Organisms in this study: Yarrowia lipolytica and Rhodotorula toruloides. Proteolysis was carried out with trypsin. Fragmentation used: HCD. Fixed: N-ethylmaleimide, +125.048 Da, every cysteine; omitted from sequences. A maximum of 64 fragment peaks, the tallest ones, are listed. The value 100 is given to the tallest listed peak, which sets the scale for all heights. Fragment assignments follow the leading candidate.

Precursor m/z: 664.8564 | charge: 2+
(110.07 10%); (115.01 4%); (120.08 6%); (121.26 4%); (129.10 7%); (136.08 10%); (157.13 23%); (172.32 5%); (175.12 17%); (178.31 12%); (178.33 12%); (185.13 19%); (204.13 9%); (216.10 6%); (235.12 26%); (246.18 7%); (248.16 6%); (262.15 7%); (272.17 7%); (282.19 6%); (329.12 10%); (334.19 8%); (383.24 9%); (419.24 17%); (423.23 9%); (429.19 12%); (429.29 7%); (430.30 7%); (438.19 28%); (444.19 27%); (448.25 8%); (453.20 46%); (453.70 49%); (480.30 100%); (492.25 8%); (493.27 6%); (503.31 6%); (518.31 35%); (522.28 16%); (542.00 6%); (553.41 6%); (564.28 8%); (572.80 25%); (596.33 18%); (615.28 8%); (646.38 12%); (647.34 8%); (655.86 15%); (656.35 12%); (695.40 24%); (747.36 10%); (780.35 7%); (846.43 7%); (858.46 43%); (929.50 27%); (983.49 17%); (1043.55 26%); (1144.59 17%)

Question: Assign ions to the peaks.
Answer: 110.07 (imm. H); 136.08 (imm. Y); 157.13 (a2+); 175.12 (y1+); 185.13 (b2+); 522.28 (y9++); 564.28 (y10-NH3++); 572.80 (y10++); 596.33 (y5+); 655.86 (precursor-H2O++); 656.35 (precursor-NH3++); 695.40 (y6+); 858.46 (y7+); 929.50 (y8+); 1043.55 (y9+); 1144.59 (y10+)

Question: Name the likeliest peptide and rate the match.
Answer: ALTNAYVNHAVR
Confidence: 99%
Also possible: none in contention

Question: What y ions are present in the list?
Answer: y1, y5, y6, y7, y8, y9 and y10.

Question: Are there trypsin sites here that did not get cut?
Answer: It has none.

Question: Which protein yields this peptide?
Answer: Pyrimidine 5-nucleotidase (FGENESH: predicted gene_11.266, A0A0K3CJQ5, Rhodotorula toruloides), residues 166 to 177 (not unique: other genes encoding it, 2).

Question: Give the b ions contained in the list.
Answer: b2.